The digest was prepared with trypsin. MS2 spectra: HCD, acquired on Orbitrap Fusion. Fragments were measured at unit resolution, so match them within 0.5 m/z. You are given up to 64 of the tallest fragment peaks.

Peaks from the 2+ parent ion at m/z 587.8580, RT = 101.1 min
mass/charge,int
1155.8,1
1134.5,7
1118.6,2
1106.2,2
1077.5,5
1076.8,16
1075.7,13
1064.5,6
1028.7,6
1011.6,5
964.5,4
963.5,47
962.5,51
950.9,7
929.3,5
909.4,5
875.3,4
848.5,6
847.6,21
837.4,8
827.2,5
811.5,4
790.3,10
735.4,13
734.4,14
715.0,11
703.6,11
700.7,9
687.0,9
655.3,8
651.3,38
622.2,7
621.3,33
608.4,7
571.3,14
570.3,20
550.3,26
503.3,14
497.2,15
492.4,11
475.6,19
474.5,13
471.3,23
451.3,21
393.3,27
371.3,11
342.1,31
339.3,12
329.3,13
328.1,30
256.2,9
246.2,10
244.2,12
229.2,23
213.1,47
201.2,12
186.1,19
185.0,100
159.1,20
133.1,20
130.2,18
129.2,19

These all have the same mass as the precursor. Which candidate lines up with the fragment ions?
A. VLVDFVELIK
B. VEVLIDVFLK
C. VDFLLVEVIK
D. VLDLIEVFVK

The peptide is VLDLIEVFVK (D).

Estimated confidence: 99%
Fragment assignments: 246.2 [y2] | 393.3 [y3] | 492.4 [y4] | 621.3 [y5] | 734.4 [y6] | 847.6 [y7] | 962.5 [y8] | 1075.7 [y9] | 213.1 [b2] | 328.1 [b3] | 1028.7 [b9] | 229.2 [y2-NH3] | 1011.6 [b9-NH3] | 185.0 [a2] | 655.3 [a6] | 622.2 [y5 isotope] | 848.5 [y7 isotope]